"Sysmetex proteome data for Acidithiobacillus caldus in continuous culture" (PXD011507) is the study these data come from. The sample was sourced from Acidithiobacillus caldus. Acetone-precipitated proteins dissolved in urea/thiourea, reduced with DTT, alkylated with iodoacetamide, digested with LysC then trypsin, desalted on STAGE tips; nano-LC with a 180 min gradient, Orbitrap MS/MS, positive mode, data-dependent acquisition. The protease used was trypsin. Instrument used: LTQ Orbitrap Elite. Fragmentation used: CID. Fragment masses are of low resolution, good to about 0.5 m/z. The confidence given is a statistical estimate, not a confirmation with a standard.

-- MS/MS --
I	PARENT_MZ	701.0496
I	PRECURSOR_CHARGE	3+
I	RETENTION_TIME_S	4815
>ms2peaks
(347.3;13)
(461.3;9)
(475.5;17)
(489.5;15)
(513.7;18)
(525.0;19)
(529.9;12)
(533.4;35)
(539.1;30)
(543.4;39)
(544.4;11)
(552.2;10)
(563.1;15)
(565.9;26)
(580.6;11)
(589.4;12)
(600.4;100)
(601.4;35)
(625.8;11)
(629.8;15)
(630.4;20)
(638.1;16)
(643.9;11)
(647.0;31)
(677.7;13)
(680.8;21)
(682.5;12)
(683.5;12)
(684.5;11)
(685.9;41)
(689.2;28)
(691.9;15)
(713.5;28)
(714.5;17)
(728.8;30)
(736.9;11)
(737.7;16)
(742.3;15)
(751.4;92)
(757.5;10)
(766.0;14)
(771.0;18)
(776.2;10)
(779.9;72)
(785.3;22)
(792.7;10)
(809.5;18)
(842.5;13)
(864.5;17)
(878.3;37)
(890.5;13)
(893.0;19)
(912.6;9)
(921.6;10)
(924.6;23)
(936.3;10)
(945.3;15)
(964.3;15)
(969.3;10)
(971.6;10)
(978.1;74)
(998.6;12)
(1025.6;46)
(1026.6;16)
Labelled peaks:
347.3: y_3+ +SLK
533.4: y_4+ +W
809.5: y_6+ +YL
924.6: y_7+ +D
1025.6: y_8+ +T
563.1: y_9++ +V
945.3: y_16++
864.5: b_8+
489.5: b_9++ +L
539.1: b_10++ +V
589.4: b_11++ +T
647.0: b_12++ +D
878.3: b_15++ +YLW
921.6: b_16++ +S
978.1: b_17++ +L
1026.6: y_8+ isotope
Proposed sequence: VLTDHQIGLVTDYLWSLK (confident)
PTMs: none
Chemical formula: C98H153N23O28
Monoisotopic mass: 2100.1255 Da
Error: +0.7 ppm
Source protein: Sulfur oxidation c-type cytochrome SoxX (BAE27_09490, A0A1E7YLZ6)
Order not fixed by the main ion series: V1-L2, T3-G8, Y13-L14